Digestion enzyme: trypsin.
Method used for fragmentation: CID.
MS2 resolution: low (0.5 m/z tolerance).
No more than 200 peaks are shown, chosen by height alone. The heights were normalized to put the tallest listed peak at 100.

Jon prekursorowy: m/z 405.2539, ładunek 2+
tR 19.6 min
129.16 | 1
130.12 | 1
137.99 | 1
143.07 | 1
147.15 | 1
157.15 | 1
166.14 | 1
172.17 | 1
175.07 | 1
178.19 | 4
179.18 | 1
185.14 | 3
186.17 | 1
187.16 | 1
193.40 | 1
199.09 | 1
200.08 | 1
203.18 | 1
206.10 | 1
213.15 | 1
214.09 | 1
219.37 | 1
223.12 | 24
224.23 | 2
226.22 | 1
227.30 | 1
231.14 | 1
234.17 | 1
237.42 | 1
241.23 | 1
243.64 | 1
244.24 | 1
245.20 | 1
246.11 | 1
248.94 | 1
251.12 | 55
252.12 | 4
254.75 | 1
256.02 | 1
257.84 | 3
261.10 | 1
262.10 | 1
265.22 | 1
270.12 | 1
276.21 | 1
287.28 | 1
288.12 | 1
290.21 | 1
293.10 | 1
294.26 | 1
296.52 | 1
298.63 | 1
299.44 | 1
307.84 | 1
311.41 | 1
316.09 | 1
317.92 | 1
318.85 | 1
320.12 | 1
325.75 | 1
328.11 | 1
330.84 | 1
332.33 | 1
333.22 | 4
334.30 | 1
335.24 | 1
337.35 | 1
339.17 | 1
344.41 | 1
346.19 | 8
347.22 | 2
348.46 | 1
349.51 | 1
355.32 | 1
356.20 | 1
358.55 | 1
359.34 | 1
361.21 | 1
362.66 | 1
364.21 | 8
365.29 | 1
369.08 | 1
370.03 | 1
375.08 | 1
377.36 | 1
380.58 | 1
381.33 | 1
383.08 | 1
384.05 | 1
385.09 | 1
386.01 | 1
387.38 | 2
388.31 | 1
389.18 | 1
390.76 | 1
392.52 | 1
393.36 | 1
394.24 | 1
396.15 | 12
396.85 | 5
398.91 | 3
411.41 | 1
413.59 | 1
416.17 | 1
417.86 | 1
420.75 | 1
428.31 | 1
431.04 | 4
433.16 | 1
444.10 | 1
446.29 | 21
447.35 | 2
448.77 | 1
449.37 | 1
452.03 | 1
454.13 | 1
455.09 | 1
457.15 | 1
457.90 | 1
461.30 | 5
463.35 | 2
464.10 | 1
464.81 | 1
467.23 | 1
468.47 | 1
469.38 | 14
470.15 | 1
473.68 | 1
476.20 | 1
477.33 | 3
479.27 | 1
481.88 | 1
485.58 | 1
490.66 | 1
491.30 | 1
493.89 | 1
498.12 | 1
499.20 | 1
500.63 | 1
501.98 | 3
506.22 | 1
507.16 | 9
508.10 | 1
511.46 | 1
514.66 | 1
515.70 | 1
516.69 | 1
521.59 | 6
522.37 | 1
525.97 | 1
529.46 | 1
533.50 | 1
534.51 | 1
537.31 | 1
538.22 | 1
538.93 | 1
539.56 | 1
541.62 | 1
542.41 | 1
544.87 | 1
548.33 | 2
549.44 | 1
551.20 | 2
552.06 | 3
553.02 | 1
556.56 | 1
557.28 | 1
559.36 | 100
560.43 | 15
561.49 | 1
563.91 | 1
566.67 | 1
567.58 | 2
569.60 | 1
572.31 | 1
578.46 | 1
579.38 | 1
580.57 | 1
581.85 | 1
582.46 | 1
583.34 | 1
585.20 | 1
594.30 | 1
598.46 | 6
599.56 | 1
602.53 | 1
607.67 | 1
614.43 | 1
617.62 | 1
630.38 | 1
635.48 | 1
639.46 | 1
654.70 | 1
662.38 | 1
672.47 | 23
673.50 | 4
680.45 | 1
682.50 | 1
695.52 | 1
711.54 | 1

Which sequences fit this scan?
HLIIASR
Confidence in the match: 99%
Runners-up: none found

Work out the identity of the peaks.
223.12 (a(2)+), 251.12 (b(2)+), 333.22 (y(3)+), 346.19 (b(3)-H2O+), 364.21 (b(3)+), 365.29 (b(3)+ 13C), 396.15 (precursor-H2O++), 446.29 (y(4)+), 447.35 (y(4)+ 13C), 477.33 (b(4)+), 559.36 (y(5)+), 560.43 (y(5)+ 13C), 672.47 (y(6)+), 673.50 (y(6)+ 13C)

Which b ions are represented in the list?
b2, b3 and b4.

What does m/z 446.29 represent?
It is y(4)+ at m/z 446.29: the last 4 residues (IASR), charge 1+.

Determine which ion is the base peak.
You are looking at y(5)+ at m/z 559.36, which corresponds to the last 5 residues (IIASR), charge 1+.

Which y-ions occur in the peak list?
y3, y4, y5 and y6.